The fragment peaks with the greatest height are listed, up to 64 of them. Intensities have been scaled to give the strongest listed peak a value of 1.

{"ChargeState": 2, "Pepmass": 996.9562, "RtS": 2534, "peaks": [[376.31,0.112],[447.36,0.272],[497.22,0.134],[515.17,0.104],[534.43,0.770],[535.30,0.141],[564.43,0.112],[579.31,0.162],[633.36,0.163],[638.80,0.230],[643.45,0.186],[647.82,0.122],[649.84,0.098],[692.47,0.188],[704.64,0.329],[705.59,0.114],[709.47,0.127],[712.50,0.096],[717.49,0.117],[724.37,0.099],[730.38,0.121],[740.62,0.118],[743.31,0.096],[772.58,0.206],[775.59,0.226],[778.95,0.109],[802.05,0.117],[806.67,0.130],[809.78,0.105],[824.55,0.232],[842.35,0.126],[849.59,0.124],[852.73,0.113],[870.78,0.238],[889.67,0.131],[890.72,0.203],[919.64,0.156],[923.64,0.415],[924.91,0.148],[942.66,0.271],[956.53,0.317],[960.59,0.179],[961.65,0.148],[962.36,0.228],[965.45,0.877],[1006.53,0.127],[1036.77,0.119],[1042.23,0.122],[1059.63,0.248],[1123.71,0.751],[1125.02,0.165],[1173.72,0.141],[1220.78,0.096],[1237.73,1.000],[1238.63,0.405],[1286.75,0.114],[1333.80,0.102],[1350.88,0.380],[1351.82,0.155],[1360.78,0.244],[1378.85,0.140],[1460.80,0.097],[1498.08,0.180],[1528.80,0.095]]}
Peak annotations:
376.31	y4
447.36	y5 +A
534.43	y6 +S
704.64	y8 +AV
775.59	y9 +A
889.67	y10 +N
1036.77	y11 +M[+15.9949]
1123.71	y12 +S
1237.73	y13 +N
1350.88	y14 +I
842.35	y17^2 +GQM[+15.9949]
923.64	y18^2 +Y
643.45	b5
1360.78	b12
1220.78	y13-NH3
1333.80	y14-NH3
1528.80	b14-H2O
535.30	y6+i
705.59	y8+i
1238.63	y13+i
1351.82	y14+i
Peptide candidates:
1. FYGQM[+15.9949]INSM[+15.9949]NAAVSAAASK - high
Modifications: oxidation on M5 and oxidation on M9
Elemental formula: C84H133N23O29S2
Error: -5.1 ppm
Cleavages seen: 13 of 18
Source protein: Secretory 16, isoform I (Sec16, X2JEM2)
Protein positions: 964-982
Taxon: Drosophila melanogaster
Observed mass: 1991.898 Da

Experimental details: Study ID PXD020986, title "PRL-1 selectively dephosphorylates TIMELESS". This one is from Drosophila melanogaster. S2 cells transfected with kinases, tagged TIM/PER and PRL-1 or PRL-1 dsRNA; copper induction, MG132 and cycloheximide; immunoprecipitation, SDS-PAGE band excision, in-gel digestion; LTQ Orbitrap Elite phosphosite identification (Proteome Discoverer msf results). The protease used was trypsin. These are CID spectra acquired on LTQ Orbitrap Elite. Fragments were measured at unit resolution, so match them within 0.5 m/z.